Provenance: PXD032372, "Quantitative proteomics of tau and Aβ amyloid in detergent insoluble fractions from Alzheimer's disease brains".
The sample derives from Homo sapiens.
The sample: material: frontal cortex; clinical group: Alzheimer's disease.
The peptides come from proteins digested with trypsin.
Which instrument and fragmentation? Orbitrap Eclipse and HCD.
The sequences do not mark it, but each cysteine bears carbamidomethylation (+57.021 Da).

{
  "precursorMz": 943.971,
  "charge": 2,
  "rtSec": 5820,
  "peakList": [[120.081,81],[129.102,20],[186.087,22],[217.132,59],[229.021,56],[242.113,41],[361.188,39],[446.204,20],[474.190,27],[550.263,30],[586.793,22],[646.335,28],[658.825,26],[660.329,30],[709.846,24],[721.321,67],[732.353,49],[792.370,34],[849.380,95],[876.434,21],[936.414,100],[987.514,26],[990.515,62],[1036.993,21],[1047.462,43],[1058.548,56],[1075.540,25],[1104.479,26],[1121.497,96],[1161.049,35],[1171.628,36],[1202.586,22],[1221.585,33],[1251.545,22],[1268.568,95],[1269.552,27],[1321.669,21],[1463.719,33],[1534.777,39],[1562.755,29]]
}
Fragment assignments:
| m/z | ion |
|---|---|
| 987.514 | y8 |
| 1058.548 | y9 |
| 1171.628 | y10 |
| 474.190 | b4 |
| 129.102 | y1-H2O |
Proposed sequence: TDQEELLAQELENLNK
Chance of being right: 0.90
Molecular formula: C79H131N21O32
Calculated monoisotopic mass: 1885.9269 Da
Matched intensity: 10%
Bond coverage: 4 of 15
Source protein: 3',5'-cyclic-AMP phosphodiesterase 4A (PDE4A, P27815)
Position in protein: 359-374
Order not shown by the fragments: T1-E4, E5-L6, Q9-K16